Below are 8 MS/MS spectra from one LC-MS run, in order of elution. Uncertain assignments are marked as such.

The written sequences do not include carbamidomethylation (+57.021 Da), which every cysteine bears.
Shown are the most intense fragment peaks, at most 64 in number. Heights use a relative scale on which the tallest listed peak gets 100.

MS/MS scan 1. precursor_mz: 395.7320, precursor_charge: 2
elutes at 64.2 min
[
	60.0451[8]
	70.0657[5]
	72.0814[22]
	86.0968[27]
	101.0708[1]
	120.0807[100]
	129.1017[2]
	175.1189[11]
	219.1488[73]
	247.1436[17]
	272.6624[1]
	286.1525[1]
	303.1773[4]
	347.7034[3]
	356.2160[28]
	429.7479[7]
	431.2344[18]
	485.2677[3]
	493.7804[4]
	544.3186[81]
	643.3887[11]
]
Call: VFIQAGR
Est. probability: 70%
Not ruled out: other - 30%
Ion assignments: 120.08 (imm. F), 544.32 (y5), 219.15 (a2), 86.10 (imm. L/I), 72.08 (imm. V), 431.23 (y4), 247.14 (b2), 175.12 (y1), 303.18 (y3), 272.66 (y5++), 101.07 (imm. Q), 286.15 (y3-NH3)

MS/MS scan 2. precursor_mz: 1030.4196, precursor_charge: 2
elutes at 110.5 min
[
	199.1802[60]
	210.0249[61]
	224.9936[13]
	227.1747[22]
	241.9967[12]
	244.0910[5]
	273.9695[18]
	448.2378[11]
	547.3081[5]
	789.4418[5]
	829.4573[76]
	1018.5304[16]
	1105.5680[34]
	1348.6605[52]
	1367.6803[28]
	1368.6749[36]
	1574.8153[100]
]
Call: no peptide assigned

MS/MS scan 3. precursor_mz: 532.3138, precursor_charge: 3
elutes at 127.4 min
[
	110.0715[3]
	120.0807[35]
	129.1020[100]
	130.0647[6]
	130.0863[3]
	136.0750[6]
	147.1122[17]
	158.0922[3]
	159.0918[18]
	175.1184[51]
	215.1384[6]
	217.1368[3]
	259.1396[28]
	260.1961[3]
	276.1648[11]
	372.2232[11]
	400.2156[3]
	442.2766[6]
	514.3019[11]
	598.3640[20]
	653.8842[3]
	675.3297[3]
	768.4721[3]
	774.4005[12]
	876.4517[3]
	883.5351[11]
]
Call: AAKEPSKPWQVLLK
Est. probability: 90%
Ion assignments: 129.10 (y1-H2O), 598.36 (y10++), 159.09 (imm. W), 147.11 (y1), 372.22 (a4), 883.54 (y7), 442.28 (y7++), 260.20 (y2), 130.09 (y1-NH3), 400.22 (b4), 653.88 (y11-H2O++)

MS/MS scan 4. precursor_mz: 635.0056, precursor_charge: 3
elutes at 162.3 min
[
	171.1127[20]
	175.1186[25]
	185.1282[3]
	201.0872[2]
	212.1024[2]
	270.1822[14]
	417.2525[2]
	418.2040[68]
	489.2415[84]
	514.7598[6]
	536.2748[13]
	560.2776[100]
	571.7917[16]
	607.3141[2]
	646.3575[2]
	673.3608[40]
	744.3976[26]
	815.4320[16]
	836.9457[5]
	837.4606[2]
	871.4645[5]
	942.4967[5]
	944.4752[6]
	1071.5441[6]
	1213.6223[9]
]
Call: unassigned

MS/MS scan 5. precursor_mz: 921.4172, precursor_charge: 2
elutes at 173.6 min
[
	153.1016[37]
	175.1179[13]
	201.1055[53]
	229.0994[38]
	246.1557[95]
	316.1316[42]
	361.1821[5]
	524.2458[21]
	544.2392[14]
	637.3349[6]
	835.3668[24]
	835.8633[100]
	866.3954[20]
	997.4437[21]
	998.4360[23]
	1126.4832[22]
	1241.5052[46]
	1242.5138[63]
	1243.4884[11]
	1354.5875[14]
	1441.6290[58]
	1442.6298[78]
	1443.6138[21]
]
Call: VAPMSLSEM[Oxidation]QDIYDAR
Est. probability: 65%
Not ruled out: VAPM[Oxidation]SLSEMQDIYDAR - 20%; other - 15%
The fragments leave the site open.
Ion assignments (first sequence): 246.16 (y2), 316.13 (internal-PMS), 153.10 (b2-H2O), 524.25 (y4), 175.12 (y1), 637.33 (y5), 361.18 (y3)

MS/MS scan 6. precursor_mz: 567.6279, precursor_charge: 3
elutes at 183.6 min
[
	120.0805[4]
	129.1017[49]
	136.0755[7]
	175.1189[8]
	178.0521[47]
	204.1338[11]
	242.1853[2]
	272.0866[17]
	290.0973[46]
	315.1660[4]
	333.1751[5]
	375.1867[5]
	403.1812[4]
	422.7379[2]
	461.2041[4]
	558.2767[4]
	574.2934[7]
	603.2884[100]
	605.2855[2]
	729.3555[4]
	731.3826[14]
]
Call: no confident match

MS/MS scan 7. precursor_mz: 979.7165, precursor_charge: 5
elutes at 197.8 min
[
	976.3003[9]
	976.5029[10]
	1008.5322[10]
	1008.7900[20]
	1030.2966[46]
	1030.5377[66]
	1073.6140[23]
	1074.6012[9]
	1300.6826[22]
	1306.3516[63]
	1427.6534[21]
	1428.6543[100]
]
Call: no reliable match

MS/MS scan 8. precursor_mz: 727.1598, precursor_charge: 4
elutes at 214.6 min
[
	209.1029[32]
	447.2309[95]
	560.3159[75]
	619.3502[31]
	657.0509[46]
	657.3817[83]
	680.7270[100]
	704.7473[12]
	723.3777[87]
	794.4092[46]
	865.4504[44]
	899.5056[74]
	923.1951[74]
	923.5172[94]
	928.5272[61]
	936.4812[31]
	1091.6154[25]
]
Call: HAVSLRPAVINDRDLVVIAAAYLGNTR picked at isotope +1
Est. probability: 90%
Ion assignments: 680.73 (b19+++), 447.23 (y4), 723.38 (y6), 657.38 (b18+++ M+1), 560.32 (y5), 923.20 (y26+++), 899.51 (y25+++), 928.53 (b17++), 794.41 (y7), 657.05 (b18+++), 865.45 (y8), 209.10 (b2), 936.48 (y9), 619.35 (b17+++), 1091.62 (b21++)

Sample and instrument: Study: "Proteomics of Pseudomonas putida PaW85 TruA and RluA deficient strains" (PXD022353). Species sampled: Pseudomonas putida KT2440. Sample conditions: strain: PaW85 (KT2440 isogenic); material: whole cells; genotype: wild type; medium: M9 glucose + casamino acids; time: mid-log phase. Protease used: trypsin. Spectra from LTQ Orbitrap XL.